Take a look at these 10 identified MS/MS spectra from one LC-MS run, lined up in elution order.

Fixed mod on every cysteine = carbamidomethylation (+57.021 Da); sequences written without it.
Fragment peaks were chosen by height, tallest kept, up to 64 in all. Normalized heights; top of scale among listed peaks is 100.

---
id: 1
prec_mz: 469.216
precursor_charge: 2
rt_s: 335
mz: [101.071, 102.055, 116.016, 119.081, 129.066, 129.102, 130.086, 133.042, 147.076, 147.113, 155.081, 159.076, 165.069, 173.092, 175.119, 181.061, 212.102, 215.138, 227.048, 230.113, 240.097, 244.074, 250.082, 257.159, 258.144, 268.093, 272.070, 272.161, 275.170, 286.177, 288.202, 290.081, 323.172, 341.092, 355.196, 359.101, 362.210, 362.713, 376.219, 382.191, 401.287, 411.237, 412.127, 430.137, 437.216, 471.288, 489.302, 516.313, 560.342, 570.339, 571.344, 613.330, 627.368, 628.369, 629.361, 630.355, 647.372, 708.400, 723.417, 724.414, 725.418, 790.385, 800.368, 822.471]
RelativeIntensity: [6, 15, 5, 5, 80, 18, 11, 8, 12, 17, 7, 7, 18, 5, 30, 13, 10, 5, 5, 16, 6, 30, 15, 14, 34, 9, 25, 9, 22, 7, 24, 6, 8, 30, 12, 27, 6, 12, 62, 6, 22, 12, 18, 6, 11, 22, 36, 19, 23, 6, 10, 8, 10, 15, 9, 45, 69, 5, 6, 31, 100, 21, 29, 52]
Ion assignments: 175.119 y1 +R, 288.202 y2 +L, 401.287 y3 +L, 516.313 y4 +D, 630.355 y5 +N, 790.385 y6 +C, 613.330 y5-NH3, 244.074 b2-CH4SO, 437.216 prec-CH4SO^2, 133.042 C(cam) immonium
What it could be:
1. M(+15.99)CNDLLR [fairly high, 90%]
Modified residues: oxidation on M1
Molecular formula: C36H64N12O13S2
Theoretical neutral mass: 936.4157 Da
Matched intensity: 18%
Backbone bonds with an ion: 6 of 6
Observed mass: 936.417 Da
Order taken from the database: none

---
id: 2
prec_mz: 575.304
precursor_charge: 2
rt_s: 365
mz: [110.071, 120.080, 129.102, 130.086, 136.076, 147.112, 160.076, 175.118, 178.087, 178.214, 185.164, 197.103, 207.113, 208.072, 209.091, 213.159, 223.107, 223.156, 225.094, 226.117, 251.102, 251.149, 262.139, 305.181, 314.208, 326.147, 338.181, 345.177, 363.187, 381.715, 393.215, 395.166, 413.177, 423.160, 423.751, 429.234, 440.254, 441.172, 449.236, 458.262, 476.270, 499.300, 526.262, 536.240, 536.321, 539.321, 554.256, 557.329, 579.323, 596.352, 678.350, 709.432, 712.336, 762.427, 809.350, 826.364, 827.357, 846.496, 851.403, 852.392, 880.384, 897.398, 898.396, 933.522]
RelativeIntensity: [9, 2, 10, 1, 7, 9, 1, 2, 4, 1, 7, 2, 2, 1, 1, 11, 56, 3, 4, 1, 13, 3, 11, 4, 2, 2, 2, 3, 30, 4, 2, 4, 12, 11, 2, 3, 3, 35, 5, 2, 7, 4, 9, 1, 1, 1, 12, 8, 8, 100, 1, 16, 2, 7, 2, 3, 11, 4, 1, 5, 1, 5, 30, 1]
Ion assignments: 175.118 y1 +R, 499.300 y4 +PLN, 596.352 y5 +P, 709.432 y6 +I, 846.496 y7 +H, 423.751 y7^2, 933.522 y8 +S, 441.172 b4, 554.256 b5 +I, 579.323 y5-NH3, 458.262 y8-H2O^2, 423.160 b4-H2O, 536.240 b5-H2O, 413.177 a4, 526.262 a5, 326.147 int. TSH, 338.181 int. SHI, 110.071 H immonium
What it could be:
1. DTSHIPPLNR [high, 99%]
Modified residues: none
Molecular formula: C49H80N16O16
Theoretical neutral mass: 1148.5938 Da
Matched intensity: 44%
Backbone bonds with an ion: 6 of 9
Observed mass: 1148.593 Da
Order taken from the database: D1-T2, P7-N9

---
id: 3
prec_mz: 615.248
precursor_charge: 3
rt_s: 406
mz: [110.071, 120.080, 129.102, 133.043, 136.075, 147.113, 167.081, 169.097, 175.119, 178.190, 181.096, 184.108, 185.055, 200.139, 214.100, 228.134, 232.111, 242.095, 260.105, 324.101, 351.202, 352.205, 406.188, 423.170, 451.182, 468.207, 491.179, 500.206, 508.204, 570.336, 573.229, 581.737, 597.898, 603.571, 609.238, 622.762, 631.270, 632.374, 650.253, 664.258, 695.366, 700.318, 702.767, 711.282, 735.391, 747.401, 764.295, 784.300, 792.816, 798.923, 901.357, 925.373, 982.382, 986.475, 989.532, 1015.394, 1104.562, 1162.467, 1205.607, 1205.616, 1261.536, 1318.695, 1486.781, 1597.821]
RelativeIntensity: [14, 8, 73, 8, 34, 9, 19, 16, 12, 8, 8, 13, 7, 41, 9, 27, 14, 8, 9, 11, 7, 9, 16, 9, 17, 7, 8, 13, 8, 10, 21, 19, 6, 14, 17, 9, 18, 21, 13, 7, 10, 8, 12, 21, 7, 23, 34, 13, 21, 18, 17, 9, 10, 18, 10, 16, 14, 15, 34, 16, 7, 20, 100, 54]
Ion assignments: 175.119 y1 +R, 406.188 y3 +AC, 650.253 y5 +ED, 764.295 y6 +N, 901.357 y7 +H, 451.182 y7^2, 1015.394 y8 +N, 508.204 y8^2, 1162.467 y9 +F, 581.737 y9^2, 1261.536 y10 +V, 631.270 y10^2, 711.282 y11^2 +C, 792.816 y12^2 +Y, 260.105 b2 +QM, 423.170 b3 +Y, 573.229 y9-NH3^2, 622.762 y10-NH3^2, 702.767 y11-NH3^2, 784.300 y12-NH3^2, 242.095 b2-H2O, 664.258 b5-H2O, 925.373 b7-H2O, 232.111 a2, 609.238 prec-H2O^3, 110.071 H immonium, 120.080 F immonium, 133.043 C(cam) immonium, 136.075 Y immonium
What it could be:
1. QMYCVFNHNEDACR [high, 99%]
Modified residues: only the fixed ones
Molecular formula: C75H110N24O25S3
Theoretical neutral mass: 1842.7236 Da
Matched intensity: 39%
Backbone bonds with an ion: 10 of 13
Observed mass: 1842.722 Da
Order taken from the database: Q1-M2, E10-D11, A12-C13

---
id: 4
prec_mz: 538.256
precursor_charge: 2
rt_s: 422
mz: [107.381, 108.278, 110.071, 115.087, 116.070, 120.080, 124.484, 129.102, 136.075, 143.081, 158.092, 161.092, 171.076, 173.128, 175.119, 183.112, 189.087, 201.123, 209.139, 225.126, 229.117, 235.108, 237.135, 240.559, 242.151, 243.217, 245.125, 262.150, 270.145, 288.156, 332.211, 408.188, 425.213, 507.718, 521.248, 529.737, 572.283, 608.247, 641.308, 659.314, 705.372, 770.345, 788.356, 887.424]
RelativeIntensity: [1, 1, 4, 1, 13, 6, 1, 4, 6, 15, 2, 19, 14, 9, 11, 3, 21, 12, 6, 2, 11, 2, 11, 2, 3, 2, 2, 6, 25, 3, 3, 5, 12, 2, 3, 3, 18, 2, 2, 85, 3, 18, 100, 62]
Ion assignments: 175.119 y1 +R, 262.150 y2 +S, 425.213 y3 +Y, 572.283 y4 +F, 659.314 y5 +S, 788.356 y6 +E, 887.424 y7 +V, 189.087 b2 +ST, 288.156 b3 +V, 158.092 y1-NH3, 245.125 y2-NH3, 408.188 y3-NH3, 641.308 y5-H2O, 770.345 y6-H2O, 171.076 b2-H2O, 270.145 b3-H2O, 161.092 a2, 529.737 prec-NH3^2, 173.128 int. TV-CO, 183.112 int. TV-H2O, 201.123 int. TV, 229.117 int. VE, 235.108 int. SF, 120.080 F immonium, 136.075 Y immonium
What it could be:
1. STVESFYSR [high, 99%]
Modified residues: none
Molecular formula: C47H70N12O17
Theoretical neutral mass: 1074.4982 Da
Matched intensity: 85%
Backbone bonds with an ion: 7 of 8
Observed mass: 1074.497 Da
Order taken from the database: S1-T2

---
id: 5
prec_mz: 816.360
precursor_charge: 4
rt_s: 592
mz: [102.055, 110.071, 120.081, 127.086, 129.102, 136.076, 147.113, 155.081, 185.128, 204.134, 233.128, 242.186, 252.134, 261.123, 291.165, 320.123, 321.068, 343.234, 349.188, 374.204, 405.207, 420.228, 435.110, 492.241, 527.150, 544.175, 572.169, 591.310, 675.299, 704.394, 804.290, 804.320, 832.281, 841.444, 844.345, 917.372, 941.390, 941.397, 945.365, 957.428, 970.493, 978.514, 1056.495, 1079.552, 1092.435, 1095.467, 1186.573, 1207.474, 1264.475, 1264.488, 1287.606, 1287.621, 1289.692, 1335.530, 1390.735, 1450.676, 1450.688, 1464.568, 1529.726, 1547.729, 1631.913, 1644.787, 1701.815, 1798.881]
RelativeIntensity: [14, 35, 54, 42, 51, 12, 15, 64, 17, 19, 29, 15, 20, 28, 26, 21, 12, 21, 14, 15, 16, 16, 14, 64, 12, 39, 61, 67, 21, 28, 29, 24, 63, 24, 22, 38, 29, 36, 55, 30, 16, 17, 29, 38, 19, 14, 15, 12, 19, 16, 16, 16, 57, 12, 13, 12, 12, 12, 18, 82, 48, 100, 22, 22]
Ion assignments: 147.113 y1 +K, 204.134 y2 +G, 291.165 y3 +S, 405.207 y4 +N, 492.241 y5 +S, 591.310 y6 +V, 704.394 y7 +I, 841.444 y8 +H, 970.493 y9 +E, 1186.573 y11 +TD, 1287.621 y12 +T, 1450.676 y13 +Y, 1547.729 y14 +P, 1644.787 y15 +P, 1701.815 y16 +G, 1798.881 y17 +P, 321.068 b2 +CC, 435.110 b3 +N, 572.169 b4 +H, 832.281 b6 +PY, 945.365 b7 +L, 1092.435 b8 +F, 1207.474 b9 +D, 1264.488 b10 +G, 1335.530 b11 +A, 1464.568 b12 +E, 129.102 y1-H2O, 1529.726 y14-H2O, 544.175 a4, 804.290 a6, 917.372 a7, 127.086 int. PG-CO, 155.081 int. PG, 233.128 int. PY-CO, 252.134 int. PGP, 261.123 int. PY, 320.123 int. FDG, 349.188 int. PGPP, 374.204 int. PYL, 675.299 int. PPYTTD, 102.055 E immonium, 110.071 H immonium, 120.081 F immonium, 136.076 Y immonium
What it could be:
1. CCNHPYLFDGAEPGPPYTTDEHIVSNSGK [high, 99%]
Modified residues: only the fixed ones
Molecular formula: C141H204N38O48S2
Theoretical neutral mass: 3261.4132 Da
Matched intensity: 74%
Backbone bonds with an ion: 25 of 28
Observed mass: 3261.411 Da
Order taken from the database: P5-Y6, T19-D20

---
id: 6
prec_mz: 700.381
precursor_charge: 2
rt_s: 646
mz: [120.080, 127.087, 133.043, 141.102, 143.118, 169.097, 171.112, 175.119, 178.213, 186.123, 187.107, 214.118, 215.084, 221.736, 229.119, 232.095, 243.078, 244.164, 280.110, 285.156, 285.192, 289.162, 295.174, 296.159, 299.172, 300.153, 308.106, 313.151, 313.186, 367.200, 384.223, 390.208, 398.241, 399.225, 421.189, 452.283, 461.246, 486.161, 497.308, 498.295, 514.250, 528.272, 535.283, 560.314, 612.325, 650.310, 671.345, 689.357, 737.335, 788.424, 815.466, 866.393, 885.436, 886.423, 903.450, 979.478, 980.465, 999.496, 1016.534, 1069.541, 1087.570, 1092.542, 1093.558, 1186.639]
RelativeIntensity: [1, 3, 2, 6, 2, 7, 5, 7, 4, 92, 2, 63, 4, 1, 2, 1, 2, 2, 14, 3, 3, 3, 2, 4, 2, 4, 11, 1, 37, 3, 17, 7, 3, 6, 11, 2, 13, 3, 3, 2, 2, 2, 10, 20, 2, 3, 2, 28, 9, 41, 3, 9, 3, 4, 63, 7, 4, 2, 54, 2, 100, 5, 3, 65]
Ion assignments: 175.119 y1 +R, 289.162 y2 +N, 390.208 y3 +T, 461.246 y4 +A, 560.314 y5 +V, 689.357 y6 +E, 788.424 y7 +V, 903.450 y8 +D, 1016.534 y9 +L, 1087.570 y10 +A, 1186.639 y11 +V, 214.118 b2 +NV, 313.186 b3 +V, 384.223 b4 +A, 497.308 b5 +L, 671.345 y6-H2O, 885.436 y8-H2O, 886.423 y8-NH3, 535.283 y10-H2O^2, 295.174 b3-H2O, 296.159 b3-NH3, 367.200 b4-NH3, 186.123 a2, 285.192 a3, 143.118 int. VA-CO, 171.112 int. VA, 229.119 int. LD, 300.153 int. ALD, 399.225 int. VALD
What it could be:
1. NVVALDVEVATNR [high, 99%]
Modified residues: none
Molecular formula: C59H102N18O21
Theoretical neutral mass: 1398.7467 Da
Matched intensity: 82%
Backbone bonds with an ion: 11 of 12
Observed mass: 1398.747 Da
Order taken from the database: N1-V2

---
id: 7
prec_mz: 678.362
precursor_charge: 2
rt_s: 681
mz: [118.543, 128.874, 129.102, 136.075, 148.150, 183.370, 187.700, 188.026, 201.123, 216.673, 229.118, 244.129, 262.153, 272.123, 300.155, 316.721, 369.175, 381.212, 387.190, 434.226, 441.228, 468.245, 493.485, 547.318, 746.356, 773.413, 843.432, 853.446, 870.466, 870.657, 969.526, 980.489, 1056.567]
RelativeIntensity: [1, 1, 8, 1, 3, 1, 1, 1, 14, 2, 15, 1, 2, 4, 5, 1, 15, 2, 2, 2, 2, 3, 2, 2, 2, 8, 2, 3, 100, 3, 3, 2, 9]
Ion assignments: 262.153 y2 +SR, 547.318 y5 +LTA, 773.413 y7 +PE, 870.466 y8 +P, 969.526 y9 +V, 1056.567 y10 +S, 229.118 b2 +DL, 300.155 b3 +A, 387.190 b4 +S, 853.446 y8-NH3, 369.175 b4-H2O, 468.245 b5-H2O, 201.123 a2, 381.212 int. SVPP
What it could be:
1. DLASVPPELTASR [high, 99%]
Modified residues: none
Molecular formula: C58H98N16O21
Theoretical neutral mass: 1354.7092 Da
Matched intensity: 82%
Backbone bonds with an ion: 7 of 12
Observed mass: 1354.709 Da
Order taken from the database: D1-L2, P7-E8, L9-A11, S12-R13

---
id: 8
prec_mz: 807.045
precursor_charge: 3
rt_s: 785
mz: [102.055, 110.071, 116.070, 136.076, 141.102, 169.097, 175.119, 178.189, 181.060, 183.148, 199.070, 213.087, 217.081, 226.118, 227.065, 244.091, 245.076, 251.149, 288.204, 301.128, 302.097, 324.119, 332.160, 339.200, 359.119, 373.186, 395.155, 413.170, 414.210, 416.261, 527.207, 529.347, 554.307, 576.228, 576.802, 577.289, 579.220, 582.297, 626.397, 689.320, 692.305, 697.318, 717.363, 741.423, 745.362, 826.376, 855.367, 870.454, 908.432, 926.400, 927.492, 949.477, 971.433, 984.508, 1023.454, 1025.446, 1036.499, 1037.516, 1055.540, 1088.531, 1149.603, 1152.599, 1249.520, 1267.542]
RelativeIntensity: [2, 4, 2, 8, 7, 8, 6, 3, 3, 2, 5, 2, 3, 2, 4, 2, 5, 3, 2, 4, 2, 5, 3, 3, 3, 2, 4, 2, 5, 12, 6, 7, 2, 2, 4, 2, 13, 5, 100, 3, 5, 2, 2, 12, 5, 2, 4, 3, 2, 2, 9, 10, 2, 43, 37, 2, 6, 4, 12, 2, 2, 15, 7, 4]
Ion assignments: 175.119 y1 +R, 288.204 y2 +I, 416.261 y4 +GA, 529.347 y5 +L, 626.397 y6 +P, 741.423 y7 +D, 870.454 y8 +E, 927.492 y9 +G, 984.508 y10 +G, 1055.540 y11 +A, 1152.599 y12 +P, 576.802 y12^2, 245.076 b2 +ED, 413.170 b4 +PA, 576.228 b5 +Y, 689.320 b6 +L, 826.376 b7 +H, 1267.542 b10 +YYD, 227.065 b2-H2O, 324.119 b3-H2O, 395.155 b4-H2O, 971.433 b8-H2O, 1249.520 b10-H2O, 102.055 a1, 217.081 a2, 141.102 int. PA-CO, 169.097 int. PA, 213.087 int. DP, 226.118 int. PAG, 244.091 int. GGE, 251.149 int. LH, 301.128 int. HY, 302.097 int. GED, 332.160 int. PAY, 339.200 int. PLGA, 359.119 int. GGED, 414.210 int. YLH, 527.207 int. PAGGED, 579.220 int. HYYD, 745.362 int. PAYLHY, 110.071 H immonium, 136.076 Y immonium
What it could be:
1. EDPAYLHYYDPAGGEDPLGAIR [high, 99%]
Modified residues: none
Molecular formula: C109H155N27O36
Theoretical neutral mass: 2418.1128 Da
Matched intensity: 77%
Backbone bonds with an ion: 16 of 21
Observed mass: 2418.113 Da
Order taken from the database: E1-D2, P3-A4, Y8-D10, G19-A20

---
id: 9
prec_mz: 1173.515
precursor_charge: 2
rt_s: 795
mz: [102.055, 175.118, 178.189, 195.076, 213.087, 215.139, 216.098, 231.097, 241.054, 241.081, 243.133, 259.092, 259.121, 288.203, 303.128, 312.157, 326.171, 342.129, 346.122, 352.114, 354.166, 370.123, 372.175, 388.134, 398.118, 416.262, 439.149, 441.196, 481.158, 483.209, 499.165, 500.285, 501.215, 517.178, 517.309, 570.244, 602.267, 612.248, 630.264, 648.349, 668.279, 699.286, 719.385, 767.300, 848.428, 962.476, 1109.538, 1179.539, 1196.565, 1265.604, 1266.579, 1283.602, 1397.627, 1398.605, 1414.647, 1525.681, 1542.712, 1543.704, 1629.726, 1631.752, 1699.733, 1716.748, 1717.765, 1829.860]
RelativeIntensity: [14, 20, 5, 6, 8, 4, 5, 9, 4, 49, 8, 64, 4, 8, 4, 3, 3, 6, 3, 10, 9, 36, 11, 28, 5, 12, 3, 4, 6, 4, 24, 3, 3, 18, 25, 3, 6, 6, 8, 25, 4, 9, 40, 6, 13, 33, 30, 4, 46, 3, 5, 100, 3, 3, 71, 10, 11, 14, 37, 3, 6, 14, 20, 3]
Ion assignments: 175.118 y1 +R, 288.203 y2 +I, 416.262 y3 +Q, 517.309 y4 +T, 648.349 y5 +M, 719.385 y6 +A, 848.428 y7 +E, 962.476 y8 +N, 1109.538 y9 +F, 1196.565 y10 +S, 1283.602 y11 +S, 1414.647 y12 +M, 1542.712 y13 +Q, 1629.726 y14 +S, 1716.748 y15 +S, 1829.860 y16 +L, 259.092 b2 +EE, 388.134 b3 +E, 517.178 b4 +E, 630.264 b5 +L, 500.285 y4-NH3, 1179.539 y10-NH3, 1265.604 y11-H2O, 1266.579 y11-NH3, 1397.627 y12-NH3, 1525.681 y13-NH3, 1699.733 y15-NH3, 241.081 b2-H2O, 370.123 b3-H2O, 499.165 b4-H2O, 612.248 b5-H2O, 699.286 b6-H2O, 102.055 a1, 231.097 a2, 602.267 a5, 215.139 int. EL-CO, 216.098 int. SQ, 243.133 int. EL, 303.128 int. SSQ, 354.166 int. EEL-H2O, 372.175 int. EEL, 501.215 int. EEEL, 1543.704 y13 isotope, 1717.765 y15 isotope
What it could be:
1. EEEELSSQMSSFNEAMTQIR [high, 99%]
Modified residues: none
Molecular formula: C95H152N26O39S2
Theoretical neutral mass: 2345.0151 Da
Matched intensity: 91%
Backbone bonds with an ion: 18 of 19
Observed mass: 2345.015 Da
Order taken from the database: none

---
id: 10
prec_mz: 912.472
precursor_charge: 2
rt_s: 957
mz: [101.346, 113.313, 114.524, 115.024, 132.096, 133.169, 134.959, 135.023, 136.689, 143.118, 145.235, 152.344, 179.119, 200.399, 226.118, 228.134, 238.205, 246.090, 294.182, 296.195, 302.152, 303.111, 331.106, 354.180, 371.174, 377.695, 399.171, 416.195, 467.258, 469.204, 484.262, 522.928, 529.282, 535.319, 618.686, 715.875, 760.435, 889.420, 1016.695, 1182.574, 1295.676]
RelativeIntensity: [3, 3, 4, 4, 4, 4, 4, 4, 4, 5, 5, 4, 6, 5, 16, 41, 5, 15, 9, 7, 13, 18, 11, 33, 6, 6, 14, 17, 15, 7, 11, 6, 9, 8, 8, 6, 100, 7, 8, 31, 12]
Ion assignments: 294.182 y2 +FK, 535.319 y4 +QI, 760.435 y6 +PQ, 1182.574 y10, 1295.676 y11 +L, 228.134 b2 +LN, 416.195 b4 +MG, 529.282 b5 +I, 399.171 b4-NH3, 226.118 int. PQ, 246.090 int. NM, 302.152 int. MGI, 303.111 int. NMG, 354.180 int. PQQ, 467.258 int. PQQI, 469.204 int. DPQQ
What it could be:
1. LNMGILGSYDPQQIFK [fairly high, 90%]
Modified residues: none
Molecular formula: C83H130N20O24S
Theoretical neutral mass: 1822.9288 Da
Matched intensity: 72%
Backbone bonds with an ion: 7 of 15
Observed mass: 1822.929 Da
Order taken from the database: L1-N2, M3-G4, G7-D10, P11-Q12, Q13-I14, F15-K16

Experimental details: The proteins underwent trypsin digestion. Acquisition instrument: Orbitrap Fusion Lumos.